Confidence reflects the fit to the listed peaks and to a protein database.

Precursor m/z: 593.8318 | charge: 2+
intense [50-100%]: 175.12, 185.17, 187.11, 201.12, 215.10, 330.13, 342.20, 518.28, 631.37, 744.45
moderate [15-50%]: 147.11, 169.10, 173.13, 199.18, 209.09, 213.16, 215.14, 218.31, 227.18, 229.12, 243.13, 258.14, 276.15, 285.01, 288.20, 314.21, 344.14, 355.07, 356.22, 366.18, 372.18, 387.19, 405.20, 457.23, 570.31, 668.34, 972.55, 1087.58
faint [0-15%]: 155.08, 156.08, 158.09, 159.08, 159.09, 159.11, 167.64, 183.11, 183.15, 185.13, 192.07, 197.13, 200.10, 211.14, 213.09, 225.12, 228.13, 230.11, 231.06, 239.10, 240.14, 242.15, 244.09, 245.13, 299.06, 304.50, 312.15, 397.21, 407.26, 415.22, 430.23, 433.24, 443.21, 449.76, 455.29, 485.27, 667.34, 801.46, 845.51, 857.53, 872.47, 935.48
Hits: {"VDDLLIIEEK": "99%"}
Formula: C53H91N11O19 | Monoisotopic mass: 1185.6493 Da | Mass error: -0.2 ppm | Share of listed intensity explained: 46% | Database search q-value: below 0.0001 | Protein match: Cytoplasmic dynein 1 heavy chain 1 (DYNC1H1, Q14204) | Precursor neutral mass: 1185.649 Da | Order taken from the database: none
Explained peaks: {"147.11": "y1 +K", "276.15": "y2 +E", "405.20": "y3 +E", "518.28": "y4 +I", "631.37": "y5 +I", "744.45": "y6 +L", "857.53": "y7 +L", "972.55": "y8 +D", "1087.58": "y9 +D", "215.10": "b2 +VD", "330.13": "b3 +D", "443.21": "b4 +L", "258.14": "y2-H2O", "387.19": "y3-H2O", "187.11": "a2", "342.20": "internal DLL", "344.14": "internal DDL", "356.22": "internal IIE", "372.18": "internal IEE", "455.29": "internal DLLI", "457.23": "internal DDLL"}

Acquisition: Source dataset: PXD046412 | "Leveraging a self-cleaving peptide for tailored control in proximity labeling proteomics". The origin of the sample is Homo sapiens. Sample conditions: material: cells; extract: streptavidin pull-down of biotinylated proteins. The protease used was trypsin. Source instrument: Q Exactive HF. Processing: isotope clusters collapsed and converted to charge 1; other peaks left as measured.